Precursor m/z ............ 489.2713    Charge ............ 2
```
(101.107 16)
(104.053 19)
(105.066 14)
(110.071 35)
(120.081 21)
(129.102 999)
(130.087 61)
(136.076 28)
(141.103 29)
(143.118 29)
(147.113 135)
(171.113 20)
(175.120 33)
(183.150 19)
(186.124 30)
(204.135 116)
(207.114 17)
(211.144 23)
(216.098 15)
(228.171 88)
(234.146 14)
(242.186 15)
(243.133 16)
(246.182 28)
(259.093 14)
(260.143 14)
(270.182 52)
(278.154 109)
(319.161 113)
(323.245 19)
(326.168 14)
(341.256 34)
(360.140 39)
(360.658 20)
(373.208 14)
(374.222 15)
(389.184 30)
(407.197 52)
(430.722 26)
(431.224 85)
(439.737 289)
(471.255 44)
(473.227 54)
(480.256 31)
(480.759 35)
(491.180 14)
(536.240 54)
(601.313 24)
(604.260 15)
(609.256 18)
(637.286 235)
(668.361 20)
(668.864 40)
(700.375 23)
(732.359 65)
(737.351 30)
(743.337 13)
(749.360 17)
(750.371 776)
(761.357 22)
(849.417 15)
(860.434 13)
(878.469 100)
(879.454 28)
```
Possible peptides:
* VKLTEEMK (prob. 99%)
Modified residues: none | Molecular formula: C42H76N10O14S | Error: +1.8 ppm
Peak annotations: imm. K 101.11, imm. M 104.05, y1-H2O 129.10, y1-NH3 130.09, y1 147.11, b2-NH3 211.14, b2 228.17, KL internal 242.19, EE internal 259.09, y2-H2O 260.14, y2 278.15, b3-H2O 323.25, b3 341.26, TEE internal 360.14, y3-H2O 389.18, y3 407.20, y7-NH3(2+) 431.22, y7(2+) 439.74, LTEE internal 473.23, p-NH3(2+) 480.76, TEEM internal 491.18, y4 536.24, y5 637.29, y6-H2O 732.36, y6 750.37, y7 878.47

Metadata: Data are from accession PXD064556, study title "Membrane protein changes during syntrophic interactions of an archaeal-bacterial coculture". Organisms in this study: Nitratidesulfovibrio vulgaris str. Hildenborough and Methanococcus maripaludis S2. Proteins were subjected to digestion with trypsin. How were the spectra acquired? On Orbitrap Exploris 480, using HCD.